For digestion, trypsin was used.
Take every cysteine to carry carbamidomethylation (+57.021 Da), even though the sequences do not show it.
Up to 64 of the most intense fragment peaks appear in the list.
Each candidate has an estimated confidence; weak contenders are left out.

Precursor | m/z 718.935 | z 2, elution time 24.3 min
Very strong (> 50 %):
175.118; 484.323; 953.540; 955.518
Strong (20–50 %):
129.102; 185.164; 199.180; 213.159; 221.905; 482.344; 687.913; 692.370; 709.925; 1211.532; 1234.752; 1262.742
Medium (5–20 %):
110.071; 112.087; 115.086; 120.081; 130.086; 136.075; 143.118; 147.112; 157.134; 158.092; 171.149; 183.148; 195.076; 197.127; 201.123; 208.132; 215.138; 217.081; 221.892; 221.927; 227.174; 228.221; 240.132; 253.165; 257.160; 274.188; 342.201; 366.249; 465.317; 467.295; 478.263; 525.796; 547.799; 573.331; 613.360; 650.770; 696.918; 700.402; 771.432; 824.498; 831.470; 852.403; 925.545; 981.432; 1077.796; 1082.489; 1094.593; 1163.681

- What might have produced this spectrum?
  VLLRPSGTEPLVR (99%)

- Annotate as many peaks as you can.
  [(175.118, "y1 +R"), (274.188, "y2 +V"), (484.323, "y4 +PL"), (613.360, "y5 +E"), (771.432, "y7 +GT"), (955.518, "y9 +PS"), (478.263, "y9++"), (213.159, "b2 +VL"), (482.344, "b4 +LR"), (824.498, "b8"), (953.540, "b9 +E"), (525.796, "b10++ +P"), (1163.681, "b11 +L"), (1262.742, "b12 +V"), (158.092, "y1-NH3"), (257.160, "y2-NH3"), (467.295, "y4-NH3"), (1094.593, "y10-NH3"), (547.799, "y10-NH3++"), (465.317, "b4-NH3"), (573.331, "b11-H2O++"), (185.164, "a2"), (925.545, "a9"), (1234.752, "a12"), (709.925, "prec-H2O++"), (199.180, "LL-CO internal"), (227.174, "LL internal"), (112.087, "Imm-R-NH3")]

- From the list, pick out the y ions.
  y1, y2, y4, y5, y7 and y9.

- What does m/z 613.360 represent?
  The ion y5 gives the peak at m/z 613.360; it corresponds to the last 5 residues (EPLVR), charge 1+.

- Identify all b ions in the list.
  b2, b4, b8, b9, b10, b11 and b12.